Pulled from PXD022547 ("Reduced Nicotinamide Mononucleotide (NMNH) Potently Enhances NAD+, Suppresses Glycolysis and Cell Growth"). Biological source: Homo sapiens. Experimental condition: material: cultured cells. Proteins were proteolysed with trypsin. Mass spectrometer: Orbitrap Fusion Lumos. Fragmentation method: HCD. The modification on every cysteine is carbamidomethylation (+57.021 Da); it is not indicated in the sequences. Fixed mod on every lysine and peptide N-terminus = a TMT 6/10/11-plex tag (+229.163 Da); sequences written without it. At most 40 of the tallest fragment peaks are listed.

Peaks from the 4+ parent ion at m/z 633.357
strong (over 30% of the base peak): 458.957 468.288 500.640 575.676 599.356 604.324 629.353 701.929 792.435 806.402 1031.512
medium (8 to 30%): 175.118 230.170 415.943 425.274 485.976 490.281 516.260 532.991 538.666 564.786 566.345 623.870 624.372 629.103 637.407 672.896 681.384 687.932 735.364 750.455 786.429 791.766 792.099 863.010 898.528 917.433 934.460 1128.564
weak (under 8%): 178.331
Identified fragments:
175.118	y1
490.281	y4
604.324	y5
735.364	y6
806.402	y7
934.460	y8
1031.512	y9
516.260	y9(2+)
1128.564	y10
564.786	y10(2+)
637.407	b5(2+)
425.274	b5(3+)
701.929	b6(2+)
468.288	b6(3+)
750.455	b7(2+)
500.640	b7(3+)
532.991	b8(3+)
863.010	b9(2+)
575.676	b9(3+)
898.528	b10(2+)
599.356	b10(3+)
917.433	y8-NH3
629.103	p-NH3(4+)
230.170	intact tag
629.353	p-NH3(4+) iso1
Leading candidate: KEEKAEPPQAMNALMR
Posterior probability: 99%
PTMs: only the fixed ones
Formula: C101[13C]12H191N26[15N]3O31S2
Theoretical neutral mass: 2529.4016 Da
Bond coverage: 9 of 15
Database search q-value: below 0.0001
Source protein: Interleukin enhancer-binding factor 3 (ILF3, Q12906)
Protein's organism: Homo sapiens